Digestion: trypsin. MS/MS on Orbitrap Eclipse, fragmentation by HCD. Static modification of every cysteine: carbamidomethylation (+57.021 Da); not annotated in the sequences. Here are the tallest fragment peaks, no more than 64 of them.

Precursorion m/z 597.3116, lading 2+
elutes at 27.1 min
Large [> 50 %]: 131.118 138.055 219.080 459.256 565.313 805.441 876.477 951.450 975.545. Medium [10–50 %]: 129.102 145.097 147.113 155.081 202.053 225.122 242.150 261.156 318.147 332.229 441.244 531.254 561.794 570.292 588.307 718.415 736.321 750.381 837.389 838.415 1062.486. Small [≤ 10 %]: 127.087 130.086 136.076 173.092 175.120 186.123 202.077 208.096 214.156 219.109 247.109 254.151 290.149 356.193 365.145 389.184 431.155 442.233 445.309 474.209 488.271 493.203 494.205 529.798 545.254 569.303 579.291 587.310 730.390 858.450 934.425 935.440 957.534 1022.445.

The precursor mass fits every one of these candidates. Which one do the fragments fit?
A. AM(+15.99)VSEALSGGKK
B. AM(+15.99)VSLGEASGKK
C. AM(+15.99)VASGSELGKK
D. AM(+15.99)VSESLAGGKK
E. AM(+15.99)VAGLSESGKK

Option C.

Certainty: near certain
Identified fragments:
129.102 → y(1)-H2O
130.086 → y(1)-NH3
147.113 → y(1)
155.081 → b(2)-CH4SO
219.080 → b(2)
254.151 → b(3)-CH4SO
290.149 → a(3)
318.147 → b(3)
332.229 → y(3)
389.184 → b(4)
445.309 → y(4)
488.271 → y(10)++
529.798 → y(11)-CH4SO++
561.794 → y(11)++
565.313 → parent-CH4SO++
588.307 → parent-H2O++
718.415 → y(7)
805.441 → y(8)
876.477 → y(9)
957.534 → y(10)-H2O
975.545 → y(10)
Probable co-eluting peptide: LQNSYQPTNK, 2+, precursor 596.80. Ions: b(2) 242.150, y(2) 261.156, b(3) 356.193, y(4) 459.256, y(5) 587.310, y(6) 750.381, y(8) 951.450